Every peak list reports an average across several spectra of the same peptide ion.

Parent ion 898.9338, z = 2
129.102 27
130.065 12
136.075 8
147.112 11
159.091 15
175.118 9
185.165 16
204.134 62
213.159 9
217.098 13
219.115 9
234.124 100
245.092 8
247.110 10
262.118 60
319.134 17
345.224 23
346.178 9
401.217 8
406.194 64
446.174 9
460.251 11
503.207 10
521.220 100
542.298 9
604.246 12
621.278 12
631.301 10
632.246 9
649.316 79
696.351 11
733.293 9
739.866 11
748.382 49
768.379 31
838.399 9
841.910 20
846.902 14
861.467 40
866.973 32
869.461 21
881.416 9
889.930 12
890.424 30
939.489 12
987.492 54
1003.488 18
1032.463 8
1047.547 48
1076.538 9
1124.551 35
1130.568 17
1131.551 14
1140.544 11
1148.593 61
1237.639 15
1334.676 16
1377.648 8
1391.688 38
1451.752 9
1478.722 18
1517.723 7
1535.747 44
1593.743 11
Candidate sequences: {"NFGSGWTWLVKN[+0.9840]SDGK": "99%"}
Monoisotopic mass: 1795.8529 Da
Intensity explained: 68%
Bonds covered: 13 of 15
Stretches of unproven order: S4-G5, W6-T7
Labelled peaks: 129.102 y(1)-H2O | 147.112 y(1) | 159.091 immonium W | 185.165 int(LV-CO) | 204.134 y(2) | 213.159 int(LV) | 234.124 a(2) | 245.092 b(2)-NH3 | 262.118 b(2) | 319.134 b(3) | 401.217 int(TWL) | 406.194 y(4) | 446.174 b(5)-NH3 | 503.207 y(5)-H2O | 521.220 y(5) | 631.301 y(6)-H2O | 632.246 b(6)-NH3 | 649.316 y(6) | 696.351 b(12)++ | 733.293 b(7)-NH3 | 739.866 b(13)++ | 748.382 y(7) | 768.379 y(14)++ | 841.910 y(15)++ | 861.467 y(8) | 889.930 precursor-H2O++ | 890.424 precursor-NH3++ | 1032.463 b(9)-NH3 | 1047.547 y(9) | 1334.676 y(11) | 1391.688 b(12) | 1478.722 b(13) | 1517.723 y(14)-H2O | 1535.747 y(14) | 1593.743 b(14)

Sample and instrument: Organism: Escherichia coli. Fragmentation = HCD.